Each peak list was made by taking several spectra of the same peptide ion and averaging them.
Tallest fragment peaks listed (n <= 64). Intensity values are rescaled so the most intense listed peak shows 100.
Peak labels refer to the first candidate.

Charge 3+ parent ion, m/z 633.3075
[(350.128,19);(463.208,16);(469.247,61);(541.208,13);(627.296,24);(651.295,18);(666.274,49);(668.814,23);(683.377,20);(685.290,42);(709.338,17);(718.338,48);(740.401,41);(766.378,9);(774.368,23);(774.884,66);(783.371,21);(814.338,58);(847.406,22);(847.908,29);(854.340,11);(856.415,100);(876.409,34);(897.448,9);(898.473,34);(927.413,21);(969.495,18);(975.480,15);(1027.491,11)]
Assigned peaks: 469.25 -> y(3) +FFR, 683.38 -> y(5) +TI, 740.40 -> y(6) +G, 898.47 -> y(8) +GT, 969.50 -> y(9) +A, 668.81 -> y(12)^2 +DHN[Deamidated], 718.34 -> y(13)^2 +V, 774.88 -> y(14)^2 +I, 856.42 -> y(15)^2 +Y, 350.13 -> b(3) +GEY, 463.21 -> b(4) +I, 814.34 -> b(7) +VDH, 709.34 -> y(13)-18^2, 766.38 -> y(14)-17^2, 847.41 -> y(15)-18^2, 847.91 -> y(15)-17^2, 627.30 -> prec-18^3
First choice: GEYIVDHN[Deamidated]AGTGTIFFR
ID confidence: high, 99%
Modified residues: deamidation on N8; Elemental formula: C86H124N22O27; Calculated mass: 1896.9006 Da; Share of listed intensity explained: 69%

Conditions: Source organism: Zea mays. How were the ions fragmented? By CID.